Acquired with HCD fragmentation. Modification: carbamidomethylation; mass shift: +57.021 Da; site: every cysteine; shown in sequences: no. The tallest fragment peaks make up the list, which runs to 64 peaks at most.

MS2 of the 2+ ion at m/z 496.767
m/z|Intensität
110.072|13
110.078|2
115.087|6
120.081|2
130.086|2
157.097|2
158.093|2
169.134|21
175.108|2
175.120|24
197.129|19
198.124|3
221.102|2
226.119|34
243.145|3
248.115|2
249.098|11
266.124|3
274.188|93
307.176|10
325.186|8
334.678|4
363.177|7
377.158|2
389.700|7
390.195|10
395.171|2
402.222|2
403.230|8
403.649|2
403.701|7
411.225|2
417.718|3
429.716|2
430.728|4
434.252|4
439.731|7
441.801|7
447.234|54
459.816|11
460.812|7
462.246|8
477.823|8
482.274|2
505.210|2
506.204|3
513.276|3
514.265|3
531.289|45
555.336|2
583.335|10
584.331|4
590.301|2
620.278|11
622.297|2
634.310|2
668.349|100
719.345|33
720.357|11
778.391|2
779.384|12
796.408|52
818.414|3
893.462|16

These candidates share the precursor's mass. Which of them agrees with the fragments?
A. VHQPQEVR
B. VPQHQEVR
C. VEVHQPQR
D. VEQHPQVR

Answer: B
How many b and y ions match? 10 for A, 15 for B, 4 for C and 6 for D.

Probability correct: 0.99
Fragment ions: 110.072 imm(H), 158.093 y1-NH3, 169.134 a2, 175.120 y1, 197.129 b2, 198.124 internal PQ-CO, 226.119 internal PQ, 266.124 internal QH, 274.188 y2, 307.176 b3-H2O, 325.186 b3, 334.678 y5++, 363.177 internal PQH, 377.158 internal HQE-H2O, 389.700 y6-H2O++, 390.195 y6-NH3++, 395.171 internal HQE, 403.230 y3, 434.252 a4, 447.234 y7++, 462.246 b4, 513.276 y4-H2O, 514.265 y4-NH3, 531.289 y4, 590.301 b5, 620.278 internal PQHQE, 668.349 y5, 719.345 b6, 778.391 y6-H2O, 779.384 y6-NH3, 796.408 y6, 818.414 b7, 893.462 y7